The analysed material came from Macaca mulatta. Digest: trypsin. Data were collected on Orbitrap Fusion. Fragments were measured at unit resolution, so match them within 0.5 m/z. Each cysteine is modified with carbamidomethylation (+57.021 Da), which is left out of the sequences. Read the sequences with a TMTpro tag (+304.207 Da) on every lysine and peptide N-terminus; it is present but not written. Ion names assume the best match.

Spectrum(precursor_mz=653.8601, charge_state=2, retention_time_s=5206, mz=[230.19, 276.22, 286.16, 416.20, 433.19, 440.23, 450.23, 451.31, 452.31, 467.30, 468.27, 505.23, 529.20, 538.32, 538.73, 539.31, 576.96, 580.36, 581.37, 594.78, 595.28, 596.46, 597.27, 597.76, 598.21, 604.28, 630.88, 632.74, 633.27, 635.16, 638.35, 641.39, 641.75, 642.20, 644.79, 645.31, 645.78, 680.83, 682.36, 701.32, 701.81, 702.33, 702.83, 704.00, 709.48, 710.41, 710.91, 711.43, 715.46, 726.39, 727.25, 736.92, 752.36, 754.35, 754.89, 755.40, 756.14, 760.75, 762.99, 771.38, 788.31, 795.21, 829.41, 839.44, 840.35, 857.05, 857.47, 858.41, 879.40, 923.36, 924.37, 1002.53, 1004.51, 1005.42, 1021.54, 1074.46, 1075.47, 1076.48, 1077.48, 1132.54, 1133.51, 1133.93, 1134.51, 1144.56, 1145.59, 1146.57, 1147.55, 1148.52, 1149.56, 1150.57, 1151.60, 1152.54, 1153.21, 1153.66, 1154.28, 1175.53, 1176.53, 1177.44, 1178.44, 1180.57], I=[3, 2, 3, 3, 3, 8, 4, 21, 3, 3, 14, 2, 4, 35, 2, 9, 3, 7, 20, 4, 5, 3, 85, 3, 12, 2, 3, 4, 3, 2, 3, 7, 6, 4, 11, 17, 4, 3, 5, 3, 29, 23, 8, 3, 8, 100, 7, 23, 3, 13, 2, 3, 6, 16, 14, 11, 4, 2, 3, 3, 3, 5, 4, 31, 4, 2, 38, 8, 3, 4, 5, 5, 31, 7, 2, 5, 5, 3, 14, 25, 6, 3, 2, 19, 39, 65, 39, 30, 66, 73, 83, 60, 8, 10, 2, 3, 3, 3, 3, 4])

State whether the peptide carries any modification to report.
No, none.

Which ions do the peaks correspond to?
450.23: y3, 597.27: y4, 726.39: y5, 839.44: y6, 468.27: b1, 581.37: b2, 710.41: b3, 857.47: b4, 1004.51: b5, 1132.54: b6, 286.16: y2-17, 433.19: y3-17, 580.36: y4-17, 440.23: a1, 682.36: a3, 644.79: prec-18^2, 727.25: y5 isotope, 840.35: y6 isotope, 858.41: b4 isotope, 1005.42: b5 isotope, 1133.51: b6 isotope

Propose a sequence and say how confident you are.
YLEFFQR - 99%

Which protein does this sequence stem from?
Exostosin-like 2 (EXTL2, A0A5F8AMM9), residues 241 to 247 (other genes whose proteins hold it: 1).

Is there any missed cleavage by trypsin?
There are none.

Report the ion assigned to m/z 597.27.
m/z 597.27 is y4: the last 4 residues (FFQR), charge 1+.

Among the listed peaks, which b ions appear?
b1, b2, b3, b4, b5 and b6.